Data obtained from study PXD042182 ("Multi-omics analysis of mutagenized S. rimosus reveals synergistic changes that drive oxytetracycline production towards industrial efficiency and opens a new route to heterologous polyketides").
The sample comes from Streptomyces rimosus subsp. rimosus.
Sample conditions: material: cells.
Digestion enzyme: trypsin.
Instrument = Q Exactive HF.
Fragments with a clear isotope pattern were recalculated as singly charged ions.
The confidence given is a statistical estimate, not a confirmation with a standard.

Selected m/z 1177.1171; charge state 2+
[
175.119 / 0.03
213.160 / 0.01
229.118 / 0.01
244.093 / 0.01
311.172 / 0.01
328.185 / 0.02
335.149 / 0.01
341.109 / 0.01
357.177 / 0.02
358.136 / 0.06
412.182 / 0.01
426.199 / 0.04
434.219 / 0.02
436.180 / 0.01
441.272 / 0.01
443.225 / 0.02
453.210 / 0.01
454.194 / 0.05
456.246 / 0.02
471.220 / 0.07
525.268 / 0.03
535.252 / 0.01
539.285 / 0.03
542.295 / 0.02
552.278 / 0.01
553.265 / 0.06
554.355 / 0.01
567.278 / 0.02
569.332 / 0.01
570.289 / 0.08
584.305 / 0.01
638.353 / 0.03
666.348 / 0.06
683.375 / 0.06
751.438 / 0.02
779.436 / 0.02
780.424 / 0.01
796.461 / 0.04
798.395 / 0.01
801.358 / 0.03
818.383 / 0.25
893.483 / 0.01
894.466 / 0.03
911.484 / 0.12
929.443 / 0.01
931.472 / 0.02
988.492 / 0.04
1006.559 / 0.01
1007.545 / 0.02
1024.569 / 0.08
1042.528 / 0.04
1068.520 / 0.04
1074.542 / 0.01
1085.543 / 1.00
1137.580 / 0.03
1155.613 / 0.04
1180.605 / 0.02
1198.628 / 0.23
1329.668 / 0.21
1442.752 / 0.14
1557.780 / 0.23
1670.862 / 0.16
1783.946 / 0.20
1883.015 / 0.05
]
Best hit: NGADLVLLDLMLPGLPGTEVC[Carbamidomethyl]R - 0.99
PTMs: carbamidomethylation on C21
Molecular formula: C102H173N27O32S2
Precursor error: +0.6 ppm
Matched intensity: 90%
Backbone bonds with an ion: 15 of 21
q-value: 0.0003
Protein match: Sensory transduction protein RegX3 (regX1, A0ABY3Z1A2)
Species: Streptomyces rimosus
Precursor neutral mass: 2352.220 Da
Residues whose order the peaks leave open: N1-D4, P16-E19
Fragment annotation: y1 (175.119), y2 (335.149), y3 (434.219), y7 (818.383), y8 (931.472), y9 (988.492), y10 (1085.543), y11 (1198.628), y12 (1329.668), y13 (1442.752), y14 (1557.780), y15 (1670.862), y16 (1783.946), y17 (1883.015), b4 (358.136), b5 (471.220), b6 (570.289), b7 (683.375), b8 (796.461), b9 (911.484), b10 (1024.569), b11 (1155.613), y7-NH3 (801.358), y10-NH3 (1068.520), b4-NH3 (341.109), b5-H2O (453.210), b5-NH3 (454.194), b6-H2O (552.278), b6-NH3 (553.265), b7-NH3 (666.348), b8-NH3 (779.436), b9-H2O (893.483), b9-NH3 (894.466), b10-H2O (1006.559), b10-NH3 (1007.545), a5 (443.225), a6 (542.295), internal LV (213.160), internal DL (229.118), internal GAD (244.093), internal DLV (328.185), internal GADL (357.177), internal DLVL (441.272)